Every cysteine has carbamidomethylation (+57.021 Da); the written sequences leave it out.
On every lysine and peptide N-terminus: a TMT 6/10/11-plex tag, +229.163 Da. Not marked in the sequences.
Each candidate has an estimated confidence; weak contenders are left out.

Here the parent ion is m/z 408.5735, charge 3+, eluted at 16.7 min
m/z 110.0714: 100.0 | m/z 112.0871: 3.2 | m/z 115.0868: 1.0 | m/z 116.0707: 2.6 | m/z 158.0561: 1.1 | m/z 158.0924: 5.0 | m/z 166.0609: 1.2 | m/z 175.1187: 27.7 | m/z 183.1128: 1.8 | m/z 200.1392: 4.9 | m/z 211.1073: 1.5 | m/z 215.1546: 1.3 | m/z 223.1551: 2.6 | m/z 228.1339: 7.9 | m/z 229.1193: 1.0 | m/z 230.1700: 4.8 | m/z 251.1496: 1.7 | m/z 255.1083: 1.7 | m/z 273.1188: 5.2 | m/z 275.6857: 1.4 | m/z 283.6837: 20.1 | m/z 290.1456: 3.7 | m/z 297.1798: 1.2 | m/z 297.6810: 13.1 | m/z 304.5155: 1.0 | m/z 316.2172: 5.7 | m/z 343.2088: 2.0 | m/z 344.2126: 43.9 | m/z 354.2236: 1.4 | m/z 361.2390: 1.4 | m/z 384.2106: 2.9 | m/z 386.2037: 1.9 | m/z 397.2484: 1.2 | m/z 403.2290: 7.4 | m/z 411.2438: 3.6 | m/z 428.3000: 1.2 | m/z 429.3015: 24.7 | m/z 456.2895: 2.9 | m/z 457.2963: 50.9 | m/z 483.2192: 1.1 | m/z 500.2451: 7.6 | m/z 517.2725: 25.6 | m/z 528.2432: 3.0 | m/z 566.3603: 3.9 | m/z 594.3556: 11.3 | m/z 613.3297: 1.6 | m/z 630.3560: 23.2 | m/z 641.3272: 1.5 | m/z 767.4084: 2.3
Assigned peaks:
  175.12 y1 +R
  630.36 y5
  767.41 y6 +H
  384.21 y6²⁺
  457.30 b2 +LN
  594.36 b3 +H
  297.68 b3²⁺
  158.09 y1-NH3
  613.33 y5-NH3
  429.30 a2
  566.36 a3
  200.14 internal NI-CO
  228.13 internal NI
  110.07 H immonium
  112.09 R-NH3 immonium
  230.17 intact tag
Leading candidate: LNHENIVR
Confidence in the match: more likely than not
Neutral mass: 1222.699 Da

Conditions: Derived from Gallus gallus. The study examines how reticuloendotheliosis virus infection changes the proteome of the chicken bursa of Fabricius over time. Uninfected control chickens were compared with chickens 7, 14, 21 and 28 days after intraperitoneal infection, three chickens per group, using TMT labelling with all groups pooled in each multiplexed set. Sample details: strain: specific-pathogen-free chicken; material: bursa of Fabricius; fraction: 5. Digest: trypsin. For these measurements the instrument was Q Exactive Plus and fragmentation was done by HCD.